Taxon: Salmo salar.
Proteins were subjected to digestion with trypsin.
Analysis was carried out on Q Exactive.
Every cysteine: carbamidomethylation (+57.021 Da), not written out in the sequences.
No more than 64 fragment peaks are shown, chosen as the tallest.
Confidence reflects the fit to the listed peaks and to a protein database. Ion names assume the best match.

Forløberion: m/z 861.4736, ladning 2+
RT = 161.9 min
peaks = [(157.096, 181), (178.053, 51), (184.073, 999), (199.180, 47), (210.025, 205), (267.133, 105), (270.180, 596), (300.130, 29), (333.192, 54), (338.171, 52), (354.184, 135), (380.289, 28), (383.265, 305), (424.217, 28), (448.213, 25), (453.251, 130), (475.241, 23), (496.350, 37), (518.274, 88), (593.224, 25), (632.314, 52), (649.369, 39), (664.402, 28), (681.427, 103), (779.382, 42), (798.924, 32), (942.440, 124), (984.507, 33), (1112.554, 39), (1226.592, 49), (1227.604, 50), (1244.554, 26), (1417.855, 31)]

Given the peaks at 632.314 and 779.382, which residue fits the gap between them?
A difference of 147.068 is observed; it matches phenylalanine (F), residue mass 147.068.

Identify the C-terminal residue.
Lysine [K].

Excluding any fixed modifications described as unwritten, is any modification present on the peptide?
Yes. Modification list: carbamylation on the N-terminus.

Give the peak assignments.
y2 333.192, y4 518.274, y5 632.314, y6 779.382, y7 942.440, y9 1112.554, y10 1226.592, b1 157.096, b2 270.180, b3 383.265, b4 496.350, b6 681.427, b6-NH3 664.402, internal-NGQ 300.130, y10 iso1 1227.604

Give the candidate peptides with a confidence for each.
(carb)-LLLLNAVYFNGQWK [90%]

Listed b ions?
b1, b2, b3, b4 and b6.

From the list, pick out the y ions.
y2, y4, y5, y6, y7, y9 and y10.

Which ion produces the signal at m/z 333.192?
m/z 333.192 is identified as y2, representing the last 2 residues (WK), charge 1+.

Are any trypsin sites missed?
The peptide contains none.